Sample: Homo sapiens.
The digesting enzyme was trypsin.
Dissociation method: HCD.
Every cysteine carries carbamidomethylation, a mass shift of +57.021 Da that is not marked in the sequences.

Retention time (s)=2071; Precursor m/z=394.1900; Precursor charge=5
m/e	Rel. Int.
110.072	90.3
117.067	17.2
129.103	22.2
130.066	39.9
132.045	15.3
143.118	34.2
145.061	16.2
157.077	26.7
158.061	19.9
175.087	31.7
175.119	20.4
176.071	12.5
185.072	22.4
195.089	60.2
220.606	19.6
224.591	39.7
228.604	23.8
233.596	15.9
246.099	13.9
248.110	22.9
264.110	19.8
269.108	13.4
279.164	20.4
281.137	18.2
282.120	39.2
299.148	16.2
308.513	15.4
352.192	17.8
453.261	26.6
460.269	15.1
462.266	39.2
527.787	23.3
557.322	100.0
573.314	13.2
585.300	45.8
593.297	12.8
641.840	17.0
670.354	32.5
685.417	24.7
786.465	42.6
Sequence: HGSWGSGLDM[Oxidation]HTKPWVR [possible]; HGSW[Oxidation]GSGLDMHTKPWVR [possible]
Localization is not certain.
Protein: Betaine--homocysteine S-methyltransferase 1 (BHMT, Q93088)
Position in protein: 328-344
Protein's organism: Homo sapiens
Ion assignments (top candidate): 557.322 = y4, 110.072 = Imm-H, 195.089 = b2, 786.465 = y6, 462.266 = y7^2, 282.120 = b3, 453.261 = y7-H2O^2, 685.417 = y5, 175.119 = y1, 279.164 = y4^2, 264.110 = b3-H2O, 117.067 = internal GS-CO, 145.061 = internal GS, 308.513 = y7^3, 460.269 = y3, 593.297 = y9^2